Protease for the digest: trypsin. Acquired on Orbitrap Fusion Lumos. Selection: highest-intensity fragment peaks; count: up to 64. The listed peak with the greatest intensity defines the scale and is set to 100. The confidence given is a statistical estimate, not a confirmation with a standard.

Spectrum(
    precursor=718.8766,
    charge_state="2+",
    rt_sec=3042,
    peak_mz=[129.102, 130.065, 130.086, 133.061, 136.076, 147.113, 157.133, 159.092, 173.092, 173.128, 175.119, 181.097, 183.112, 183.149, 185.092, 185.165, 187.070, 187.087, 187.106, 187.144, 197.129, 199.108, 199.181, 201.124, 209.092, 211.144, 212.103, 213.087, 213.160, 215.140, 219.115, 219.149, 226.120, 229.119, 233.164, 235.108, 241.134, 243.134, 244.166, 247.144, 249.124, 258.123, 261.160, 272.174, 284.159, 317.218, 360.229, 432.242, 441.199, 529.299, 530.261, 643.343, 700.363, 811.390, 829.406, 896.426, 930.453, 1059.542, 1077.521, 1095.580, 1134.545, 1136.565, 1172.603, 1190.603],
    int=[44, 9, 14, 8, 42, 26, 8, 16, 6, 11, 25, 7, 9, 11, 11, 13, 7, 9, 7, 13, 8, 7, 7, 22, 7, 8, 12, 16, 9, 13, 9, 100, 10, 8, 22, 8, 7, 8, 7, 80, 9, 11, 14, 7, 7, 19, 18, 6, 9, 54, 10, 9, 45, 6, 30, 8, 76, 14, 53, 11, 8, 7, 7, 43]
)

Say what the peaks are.
147.113	y1 +K
317.218	y3 +GL
432.242	y4 +D
529.299	y5 +P
643.343	y6 +N
700.363	y7 +G
829.406	y8 +E
930.453	y9 +T
1077.521	y10 +F
1190.603	y11 +L
247.144	b2 +FV
360.229	b3 +L
129.102	y1-H2O
130.086	y1-NH3
811.390	y8-H2O
530.261	y10-H2O(2+)
1172.603	y11-H2O
219.149	a2
185.092	internal-PD-CO
185.165	internal-VL-CO
187.070	internal-EG
212.103	internal-NP
213.087	internal-PD
213.160	internal-VL
233.164	internal-LF-CO
249.124	internal-FT
261.160	internal-LF

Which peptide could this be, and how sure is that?
FVLFTEGNPDGLK (prob. 0.99)

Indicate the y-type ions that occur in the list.
y1, y3, y4, y5, y6, y7, y8, y9, y10 and y11.

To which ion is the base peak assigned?
Ion: a2. m/z: 219.149. Corresponds to the first 2 residues (FV), charge 1+, minus CO.

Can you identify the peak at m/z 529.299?
m/z 529.299 is identified as y5, representing the last 5 residues (PDGLK), charge 1+.

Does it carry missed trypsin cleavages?
None present.